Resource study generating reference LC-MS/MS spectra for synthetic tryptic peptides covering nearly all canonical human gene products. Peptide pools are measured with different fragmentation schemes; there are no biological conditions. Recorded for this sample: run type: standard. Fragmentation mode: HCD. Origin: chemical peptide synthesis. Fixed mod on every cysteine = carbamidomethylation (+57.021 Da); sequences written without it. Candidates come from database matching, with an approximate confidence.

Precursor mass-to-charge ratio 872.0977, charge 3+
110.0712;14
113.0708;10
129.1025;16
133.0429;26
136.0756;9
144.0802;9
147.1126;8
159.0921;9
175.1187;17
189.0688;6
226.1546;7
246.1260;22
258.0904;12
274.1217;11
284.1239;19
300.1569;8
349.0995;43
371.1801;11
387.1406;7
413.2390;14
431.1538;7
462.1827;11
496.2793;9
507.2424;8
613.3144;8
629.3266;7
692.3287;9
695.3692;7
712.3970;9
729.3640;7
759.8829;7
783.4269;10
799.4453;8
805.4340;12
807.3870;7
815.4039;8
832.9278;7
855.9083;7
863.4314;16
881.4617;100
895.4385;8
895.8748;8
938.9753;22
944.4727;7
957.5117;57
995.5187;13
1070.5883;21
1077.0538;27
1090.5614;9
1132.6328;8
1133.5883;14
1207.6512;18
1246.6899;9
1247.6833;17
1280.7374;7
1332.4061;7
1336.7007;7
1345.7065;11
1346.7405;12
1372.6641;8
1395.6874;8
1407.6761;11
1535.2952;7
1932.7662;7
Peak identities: y1 at 175.1187 | y6 at 712.3970 | y7 at 799.4453 | y9 at 957.5117 | y10 at 1070.5883 | y11 at 1207.6512 | y12 at 1336.7007 | y15²⁺ at 832.9278 | y16²⁺ at 881.4617 | y17²⁺ at 938.9753 | y18²⁺ at 995.5187 | y19²⁺ at 1077.0538 | y20²⁺ at 1133.5883 | b2 at 189.0688 | b3 at 349.0995 | b4 at 462.1827 | y13-H2O²⁺ at 695.3692 | y14-H2O²⁺ at 759.8829 | int(PK) at 226.1546 | int(CI-CO) at 246.1260 | int(CI) at 274.1217 | imm. H at 110.0712 | imm. C(cam) at 133.0429 | imm. Y at 136.0756
Interpretation: GMCIYLDPKEAEHLGTSSSLHLR (prob. 99%)
Modified residues: only the fixed ones
Formula: C112H180N32O36S2
Mass error: +1.3 ppm
Order not fixed by the main ion series: G1-M2, K9-A11, G15-T16, S18-L22